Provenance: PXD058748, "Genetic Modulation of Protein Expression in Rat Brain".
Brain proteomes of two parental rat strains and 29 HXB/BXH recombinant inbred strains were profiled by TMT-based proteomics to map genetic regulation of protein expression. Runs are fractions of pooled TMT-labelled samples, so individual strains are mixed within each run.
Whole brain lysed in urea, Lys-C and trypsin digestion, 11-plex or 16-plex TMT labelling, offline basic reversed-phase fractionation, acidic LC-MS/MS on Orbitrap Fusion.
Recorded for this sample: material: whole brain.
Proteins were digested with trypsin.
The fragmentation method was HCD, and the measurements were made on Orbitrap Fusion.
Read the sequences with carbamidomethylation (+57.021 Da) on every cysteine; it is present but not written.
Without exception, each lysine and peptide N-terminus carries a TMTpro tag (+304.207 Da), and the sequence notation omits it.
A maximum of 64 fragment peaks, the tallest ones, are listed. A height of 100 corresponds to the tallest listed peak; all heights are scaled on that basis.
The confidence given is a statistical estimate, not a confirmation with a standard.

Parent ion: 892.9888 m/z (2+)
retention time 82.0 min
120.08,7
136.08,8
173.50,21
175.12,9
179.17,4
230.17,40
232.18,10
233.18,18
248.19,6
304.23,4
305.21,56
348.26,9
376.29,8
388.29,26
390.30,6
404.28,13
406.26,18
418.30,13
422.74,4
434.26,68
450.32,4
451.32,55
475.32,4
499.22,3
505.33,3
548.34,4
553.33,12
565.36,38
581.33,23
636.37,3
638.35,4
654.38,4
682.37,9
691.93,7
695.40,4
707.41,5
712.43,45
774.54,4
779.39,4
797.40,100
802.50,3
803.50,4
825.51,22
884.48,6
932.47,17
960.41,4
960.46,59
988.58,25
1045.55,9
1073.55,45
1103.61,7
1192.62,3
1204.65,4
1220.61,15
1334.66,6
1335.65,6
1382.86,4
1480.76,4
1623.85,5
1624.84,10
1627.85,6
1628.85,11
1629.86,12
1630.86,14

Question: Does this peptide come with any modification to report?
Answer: None.

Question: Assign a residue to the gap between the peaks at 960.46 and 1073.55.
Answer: The two peaks differ by 113.09; this matches leucine or isoleucine (L/I), residue mass 113.08.

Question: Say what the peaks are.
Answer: 451.32 (y1), 565.36 (y2), 712.43 (y3), 825.51 (y4), 988.58 (y5), 1103.61 (y6), 1204.65 (y7), 434.26 (b1), 581.33 (b2), 682.37 (b3), 797.40 (b4), 960.46 (b5), 1073.55 (b6), 1220.61 (b7), 1334.66 (b8), 548.34 (y2-NH3), 695.40 (y3-NH3), 779.39 (b4-H2O), 406.26 (a1), 553.33 (a2), 654.38 (a3), 932.47 (a5), 1045.55 (a6), 1192.62 (a7), 884.48 (prec-NH3²⁺), 120.08 (immonium F), 136.08 (immonium Y), 305.21 (whole tag)

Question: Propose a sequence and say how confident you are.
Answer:
1) EFTDYLFNK (99%)

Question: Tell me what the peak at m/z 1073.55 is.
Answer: The ion at m/z 1073.55 is b6, corresponding to the first 6 residues (EFTDYL), charge 1+.

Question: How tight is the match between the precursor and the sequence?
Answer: By calculation the m/z is 892.9894, which means an error of -0.6 ppm.

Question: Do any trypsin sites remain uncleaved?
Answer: Count: 0.

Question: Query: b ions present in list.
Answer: b1, b2, b3, b4, b5, b6, b7 and b8.